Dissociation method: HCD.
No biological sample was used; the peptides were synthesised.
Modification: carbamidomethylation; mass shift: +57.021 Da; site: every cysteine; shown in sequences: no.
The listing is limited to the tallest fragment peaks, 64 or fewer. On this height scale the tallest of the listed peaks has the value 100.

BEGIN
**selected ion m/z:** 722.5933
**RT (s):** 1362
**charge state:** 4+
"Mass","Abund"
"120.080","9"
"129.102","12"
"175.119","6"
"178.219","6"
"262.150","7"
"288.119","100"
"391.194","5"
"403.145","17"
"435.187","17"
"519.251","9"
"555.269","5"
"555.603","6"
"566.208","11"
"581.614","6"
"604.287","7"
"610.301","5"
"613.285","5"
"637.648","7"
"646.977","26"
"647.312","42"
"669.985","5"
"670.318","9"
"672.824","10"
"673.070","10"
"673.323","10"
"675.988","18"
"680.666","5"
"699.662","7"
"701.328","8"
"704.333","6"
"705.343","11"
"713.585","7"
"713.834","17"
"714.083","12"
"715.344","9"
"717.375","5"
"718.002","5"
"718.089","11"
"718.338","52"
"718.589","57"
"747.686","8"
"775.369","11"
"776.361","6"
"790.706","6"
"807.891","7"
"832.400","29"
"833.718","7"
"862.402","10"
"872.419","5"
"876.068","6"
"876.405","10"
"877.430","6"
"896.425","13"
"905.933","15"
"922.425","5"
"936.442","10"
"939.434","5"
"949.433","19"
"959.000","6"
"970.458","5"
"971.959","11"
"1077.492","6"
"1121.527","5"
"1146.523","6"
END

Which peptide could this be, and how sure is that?
AEGPREGTFAEQRPHFQSSGAQQESR - 99%

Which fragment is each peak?
120.080 imm(F), 175.119 y1, 262.150 y2, 288.119 int(EGT), 391.194 y3, 435.187 int(EGTF), 519.251 y4, 555.269 b15³⁺, 555.603 b15³⁺ isotope, 581.614 y15³⁺, 604.287 b16³⁺, 646.977 b17³⁺, 647.312 y5, 675.988 b18³⁺, 701.328 y6-NH3, 715.344 b13²⁺, 718.089 precursor-H2O⁴⁺, 747.686 b21³⁺, 775.369 y7, 807.891 y14²⁺, 832.400 b15²⁺, 862.402 y8, 876.068 b24³⁺, 876.405 b24³⁺ isotope, 896.425 y24³⁺, 905.933 b16²⁺, 936.442 y16²⁺, 939.434 y25³⁺, 949.433 y9, 971.959 y17²⁺, 1077.492 y10

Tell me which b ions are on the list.
b13, b15, b16, b17, b18, b21 and b24.